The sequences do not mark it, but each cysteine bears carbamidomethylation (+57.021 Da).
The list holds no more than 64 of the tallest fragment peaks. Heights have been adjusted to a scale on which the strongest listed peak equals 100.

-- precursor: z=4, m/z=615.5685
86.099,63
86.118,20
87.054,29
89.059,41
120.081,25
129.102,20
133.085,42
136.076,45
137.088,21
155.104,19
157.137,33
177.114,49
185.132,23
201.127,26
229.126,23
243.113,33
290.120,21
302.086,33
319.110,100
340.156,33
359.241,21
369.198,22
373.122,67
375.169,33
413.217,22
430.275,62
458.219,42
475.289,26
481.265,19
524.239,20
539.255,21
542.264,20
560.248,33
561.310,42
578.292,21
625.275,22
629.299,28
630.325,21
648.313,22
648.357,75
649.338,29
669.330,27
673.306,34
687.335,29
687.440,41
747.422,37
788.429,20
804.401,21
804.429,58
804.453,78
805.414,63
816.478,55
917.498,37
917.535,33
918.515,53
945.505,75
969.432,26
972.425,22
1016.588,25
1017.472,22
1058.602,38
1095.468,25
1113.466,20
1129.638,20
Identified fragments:
359.24,y3+ +LAR
430.28,y4+ +A
561.31,y5+ +M
648.36,y6+ +S
747.42,y7+ +V
804.43,y8+ +G
917.54,y9+ +L
1016.59,y10+ +V
458.22,b5+
669.33,b7+ +PN
1017.47,b10+ +YAN
229.13,y2-NH3+
290.12,internal SMA
375.17,internal PNY
560.25,internal PNYAN
86.10,immonium L/I
136.08,immonium Y
Candidate peptides:
- ALDGTPNYANLGANAVLGVSMALAR, highly likely, 90%
Precursor error: -7.7 ppm | Explained intensity: 30% | Bonds covered: 11 of 24 | From protein: Enolase (eno, P48285) | Organism: Helicobacter pylori | Neutral mass: 2458.245 Da | Residues whose order the peaks leave open: A1-T5, P6-N7, Y8-N10, L11-A15, L23-R25

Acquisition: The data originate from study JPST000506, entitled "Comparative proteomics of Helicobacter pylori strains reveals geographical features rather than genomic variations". The protease used was trypsin.